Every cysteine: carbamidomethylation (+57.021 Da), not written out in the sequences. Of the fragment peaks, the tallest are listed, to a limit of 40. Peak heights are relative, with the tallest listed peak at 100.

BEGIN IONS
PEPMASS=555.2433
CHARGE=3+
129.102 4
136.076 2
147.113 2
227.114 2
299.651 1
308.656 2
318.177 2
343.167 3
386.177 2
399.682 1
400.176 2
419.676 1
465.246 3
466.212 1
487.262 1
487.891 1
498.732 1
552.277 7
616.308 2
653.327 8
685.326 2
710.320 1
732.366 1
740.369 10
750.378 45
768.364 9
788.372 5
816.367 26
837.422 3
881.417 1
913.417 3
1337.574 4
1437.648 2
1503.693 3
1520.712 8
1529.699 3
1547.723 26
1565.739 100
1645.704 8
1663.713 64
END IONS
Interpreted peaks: 1663.713 -> precursor | 750.378 -> y8 | 816.367 -> b7-H3PO4 | 653.327 -> y7 | 552.277 -> y6 | 129.102 -> y1-H2O | 343.167 -> b6-H3PO4++ | 913.417 -> b8-H3PO4 | 465.246 -> y5 | 685.326 -> b6-H3PO4 | 318.177 -> y4 | 616.308 -> b5 | 308.656 -> b5++ | 147.113 -> y1 | 299.651 -> b5-H2O++ | 487.891 -> y13+++ | 732.366 -> y8-H2O | 710.320 -> b14-H3PO4++ | 487.262 -> b4 | 881.417 -> y9
Candidate sequences:
* SDRKES[Phospho]MPTSFGGGK (prob. 99%)
PTMs: phosphorylation on S6; Chemical formula: C65H107N20O27PS; Calculated mass: 1662.7073 Da; Explained intensity: 48%; Backbone bonds with an ion: 10 of 14; Source protein: C2 domain-containing protein (A0A913XBU8); Position in protein: 178-192; Precursor neutral mass: 1662.708 Da

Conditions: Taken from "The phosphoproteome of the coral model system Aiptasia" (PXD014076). Organism(s): Exaiptasia diaphana. Sample conditions: material: whole anemones; extract: TiO2 phosphopeptide enrichment after high pH fractionation. The protease here was trypsin. Processing: isotope clusters collapsed and converted to charge 1; other peaks left as measured.